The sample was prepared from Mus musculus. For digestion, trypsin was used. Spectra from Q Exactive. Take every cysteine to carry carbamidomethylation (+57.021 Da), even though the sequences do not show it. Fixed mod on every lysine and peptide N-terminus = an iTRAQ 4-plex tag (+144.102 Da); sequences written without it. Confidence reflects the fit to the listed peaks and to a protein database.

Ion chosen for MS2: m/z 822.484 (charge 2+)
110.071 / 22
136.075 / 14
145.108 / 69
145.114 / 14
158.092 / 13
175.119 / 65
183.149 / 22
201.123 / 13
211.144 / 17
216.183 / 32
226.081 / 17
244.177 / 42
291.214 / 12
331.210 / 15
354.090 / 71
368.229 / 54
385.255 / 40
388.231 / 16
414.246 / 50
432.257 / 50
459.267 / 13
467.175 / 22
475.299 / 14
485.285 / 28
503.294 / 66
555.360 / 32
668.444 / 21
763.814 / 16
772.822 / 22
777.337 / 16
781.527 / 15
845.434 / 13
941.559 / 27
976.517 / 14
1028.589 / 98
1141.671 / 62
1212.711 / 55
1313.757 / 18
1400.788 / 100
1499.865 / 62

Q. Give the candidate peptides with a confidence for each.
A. VSTALSCLLGLPLR [very strong]

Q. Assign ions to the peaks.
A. cleaved tag 145.108, y1-NH3 158.092, y1 175.119, int LP-CO 183.149, int LS 201.123, int LP 211.144, a1 216.183, b1 244.177, b2 331.210, y3-NH3 368.229, y3 385.255, b3-H2O 414.246, b3 432.257, a4 475.299, b4-H2O 485.285, b4 503.294, y5 555.360, y6 668.444, y7 781.527, b7-H2O 845.434, y8 941.559, b8 976.517, y9 1028.589, y10 1141.671, y11 1212.711, y12 1313.757, y13 1400.788

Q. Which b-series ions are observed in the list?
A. b1, b2, b3, b4 and b8.

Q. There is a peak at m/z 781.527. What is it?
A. The signal at m/z 781.527 corresponds to y7, namely the last 7 residues (LLGLPLR), charge 1+.